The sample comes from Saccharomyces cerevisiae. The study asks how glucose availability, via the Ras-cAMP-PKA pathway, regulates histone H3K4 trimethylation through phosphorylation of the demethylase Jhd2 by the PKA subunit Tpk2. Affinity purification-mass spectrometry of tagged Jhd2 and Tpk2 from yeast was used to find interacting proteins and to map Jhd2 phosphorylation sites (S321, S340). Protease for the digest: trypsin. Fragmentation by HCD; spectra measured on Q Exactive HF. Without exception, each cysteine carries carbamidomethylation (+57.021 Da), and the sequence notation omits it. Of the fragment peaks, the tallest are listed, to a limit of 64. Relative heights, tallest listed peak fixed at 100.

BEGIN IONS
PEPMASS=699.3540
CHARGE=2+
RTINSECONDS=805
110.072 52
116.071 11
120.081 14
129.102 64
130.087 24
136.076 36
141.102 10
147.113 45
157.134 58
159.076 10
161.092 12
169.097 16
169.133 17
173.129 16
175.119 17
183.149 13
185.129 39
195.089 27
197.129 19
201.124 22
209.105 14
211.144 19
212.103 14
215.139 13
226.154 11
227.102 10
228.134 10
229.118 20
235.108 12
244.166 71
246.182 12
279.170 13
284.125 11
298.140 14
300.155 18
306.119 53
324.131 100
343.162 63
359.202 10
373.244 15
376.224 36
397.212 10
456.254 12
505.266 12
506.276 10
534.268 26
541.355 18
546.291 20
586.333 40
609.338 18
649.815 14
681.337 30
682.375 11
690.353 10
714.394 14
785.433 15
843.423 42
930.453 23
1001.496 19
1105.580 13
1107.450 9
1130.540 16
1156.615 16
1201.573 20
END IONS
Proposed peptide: VPAEASPVEDEVR (confidence 0.90)
Mass error: +7.2 ppm
Explained intensity: 14%
Cleavages seen: 7 of 12
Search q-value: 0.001
Measured neutral mass: 1396.693 Da
Cleavage: one end was not made by the enzyme
Stretches of unproven order: P7-V12
Labelled peaks: 175.119 = y1, 843.423 = y7, 930.453 = y8, 1001.496 = y9, 1130.540 = y10, 1201.573 = y11, 649.815 = y12^2, 197.129 = b2, 397.212 = b4, 169.133 = a2, 690.353 = precursor-18^2